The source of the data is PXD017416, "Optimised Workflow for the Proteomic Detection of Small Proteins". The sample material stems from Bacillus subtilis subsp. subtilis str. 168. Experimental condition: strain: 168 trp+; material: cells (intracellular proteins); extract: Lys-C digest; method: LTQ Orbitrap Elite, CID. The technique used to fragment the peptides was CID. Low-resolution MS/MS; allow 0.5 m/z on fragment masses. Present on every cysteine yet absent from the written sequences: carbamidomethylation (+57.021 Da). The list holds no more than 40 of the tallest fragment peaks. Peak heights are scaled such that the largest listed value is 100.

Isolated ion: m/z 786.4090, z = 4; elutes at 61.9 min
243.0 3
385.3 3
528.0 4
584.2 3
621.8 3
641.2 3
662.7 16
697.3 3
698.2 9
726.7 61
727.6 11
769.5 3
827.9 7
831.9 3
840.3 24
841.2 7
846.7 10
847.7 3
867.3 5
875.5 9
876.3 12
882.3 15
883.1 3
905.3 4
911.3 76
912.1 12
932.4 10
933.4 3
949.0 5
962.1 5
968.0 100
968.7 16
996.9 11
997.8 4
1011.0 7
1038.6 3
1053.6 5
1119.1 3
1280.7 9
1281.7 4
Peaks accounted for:
243.0: b2
385.3: a4
528.0: y9(2+)
621.8: y18(3+)
662.7: y12(2+)
698.2: y13(2+)
726.7: y14(2+)
840.3: y16(2+)
846.7: b15(2+)
875.5: y17(2+)
882.3: y24(3+)
911.3: y25(3+)
932.4: y18(2+)
996.9: y19(2+)
1038.6: b9
1280.7: b11
1281.7: b11 13C
Best hit: LEGISYDEMLELANLGAGVLHPRAVEFAK
Chance of being right: 0.99
Monoisotopic mass: 3141.6169 Da | Intensity explained: 54% | Bonds covered: 12 of 28 | From protein: Aspartokinase 2 (lysC, P08495) | Protein positions: 192-220 | Taxon: Bacillus subtilis | Observed mass: 3141.607 Da